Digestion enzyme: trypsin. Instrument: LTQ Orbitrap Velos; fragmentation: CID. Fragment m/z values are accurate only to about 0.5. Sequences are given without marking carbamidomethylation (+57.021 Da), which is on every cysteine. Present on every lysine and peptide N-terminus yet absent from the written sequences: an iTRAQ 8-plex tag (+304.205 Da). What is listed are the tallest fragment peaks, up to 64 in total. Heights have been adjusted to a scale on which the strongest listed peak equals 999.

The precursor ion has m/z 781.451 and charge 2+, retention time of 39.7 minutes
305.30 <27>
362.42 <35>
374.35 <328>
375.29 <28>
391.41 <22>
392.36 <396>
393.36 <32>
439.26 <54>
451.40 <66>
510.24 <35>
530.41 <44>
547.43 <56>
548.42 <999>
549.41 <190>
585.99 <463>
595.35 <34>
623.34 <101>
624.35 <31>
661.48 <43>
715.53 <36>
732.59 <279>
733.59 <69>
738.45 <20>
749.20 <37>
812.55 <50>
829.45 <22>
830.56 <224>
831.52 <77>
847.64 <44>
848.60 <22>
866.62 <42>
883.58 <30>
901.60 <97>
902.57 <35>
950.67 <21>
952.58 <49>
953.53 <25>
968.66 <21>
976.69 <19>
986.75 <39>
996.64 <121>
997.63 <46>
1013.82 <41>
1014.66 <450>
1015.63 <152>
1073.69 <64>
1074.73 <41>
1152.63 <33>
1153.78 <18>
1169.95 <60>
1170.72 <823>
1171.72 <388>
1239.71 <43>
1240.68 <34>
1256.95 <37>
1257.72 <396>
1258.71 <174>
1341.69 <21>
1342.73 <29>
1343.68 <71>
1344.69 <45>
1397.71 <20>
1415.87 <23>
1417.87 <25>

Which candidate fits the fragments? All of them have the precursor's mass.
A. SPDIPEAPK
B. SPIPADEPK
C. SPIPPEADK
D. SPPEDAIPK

Answer D: SPPEDAIPK. Matched fragment ions of the b and y series: 8 for A, 7 for B, 6 for C and 14 for D.

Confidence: firm, 99%
Peak assignments:
451.40 → y1
548.42 → y2
661.48 → y3
732.59 → y4
847.64 → y5
976.69 → y6
1073.69 → y7
1170.72 → y8
585.99 → y8++
392.36 → b1
901.60 → b6
1014.66 → b7
530.41 → y2-H2O
812.55 → b5-H2O
883.58 → b6-H2O
996.64 → b7-H2O
830.56 → b5 or y5-NH3
393.36 → b1 isotope
549.41 → y2 isotope
733.59 → y4 isotope
848.60 → y5 isotope
902.57 → b6 isotope
997.63 → b7-H2O isotope
1015.63 → b7 isotope
1074.73 → y7 isotope
1171.72 → y8 isotope